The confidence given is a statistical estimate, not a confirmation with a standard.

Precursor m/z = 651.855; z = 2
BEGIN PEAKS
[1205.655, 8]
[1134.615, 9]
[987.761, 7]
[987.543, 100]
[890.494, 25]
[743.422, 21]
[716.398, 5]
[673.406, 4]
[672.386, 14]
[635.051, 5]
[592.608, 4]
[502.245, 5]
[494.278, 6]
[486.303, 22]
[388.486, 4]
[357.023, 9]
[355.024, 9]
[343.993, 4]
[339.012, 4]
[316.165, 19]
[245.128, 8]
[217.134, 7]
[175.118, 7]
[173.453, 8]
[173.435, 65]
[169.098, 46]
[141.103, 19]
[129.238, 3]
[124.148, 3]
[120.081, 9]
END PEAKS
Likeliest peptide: PAFPFAWPLTR
Estimated confidence: high
Mods: none
Chemical formula: C66H91N15O13
Explained intensity: 71%
Protein's organism: Mus musculus
Measured neutral mass: 1301.695 Da
Order not shown by the fragments: P8-T10
Assigned peaks: 120.081 = imm. F, 141.103 = a2, 169.098 = b2, 175.118 = y1, 217.134 = internal FP-CO, 245.128 = internal FP, 316.165 = b3, 486.303 = y4, 494.278 = y8++, 502.245 = internal PFAW, 672.386 = y5, 743.422 = y6, 890.494 = y7, 987.543 = y8, 1134.615 = y9, 1205.655 = y10

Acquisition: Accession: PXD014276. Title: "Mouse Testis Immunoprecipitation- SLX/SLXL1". Sampled organism(s): Mus musculus. Recorded for this sample: material: testis lysate; treatment: SLX/SLXL1 antibody immunoprecipitation. The peptides come from proteins digested with trypsin. The experiment used HCD for fragmentation.